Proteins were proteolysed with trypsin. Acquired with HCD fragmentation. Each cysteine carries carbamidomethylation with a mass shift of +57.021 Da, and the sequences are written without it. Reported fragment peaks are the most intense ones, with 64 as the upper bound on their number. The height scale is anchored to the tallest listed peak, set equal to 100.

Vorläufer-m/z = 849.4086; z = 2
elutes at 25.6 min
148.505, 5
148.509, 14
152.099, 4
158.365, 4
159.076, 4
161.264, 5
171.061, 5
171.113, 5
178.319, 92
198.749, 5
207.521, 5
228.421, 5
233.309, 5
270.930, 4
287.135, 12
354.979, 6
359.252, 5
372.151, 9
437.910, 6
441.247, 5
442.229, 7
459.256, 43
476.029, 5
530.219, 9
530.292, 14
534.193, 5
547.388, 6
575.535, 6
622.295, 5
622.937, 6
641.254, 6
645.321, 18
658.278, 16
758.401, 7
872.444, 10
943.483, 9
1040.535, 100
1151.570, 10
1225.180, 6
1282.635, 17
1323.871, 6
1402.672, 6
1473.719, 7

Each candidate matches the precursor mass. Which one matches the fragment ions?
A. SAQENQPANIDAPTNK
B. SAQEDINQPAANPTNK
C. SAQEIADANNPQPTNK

A. Count the b and y ions that match: 12 for A, 4 for B and 4 for C.

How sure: high, 99%
Fragment ions:
459.256: y4
530.292: y5
645.321: y6
758.401: y7
872.444: y8
943.483: y9
1040.535: y10
1282.635: y12
159.076: b2
287.135: b3
530.219: b5
658.278: b6
441.247: y4-H2O
442.229: y4-NH3
1151.570: y11-NH3
641.254: b6-NH3
372.151: int. QEN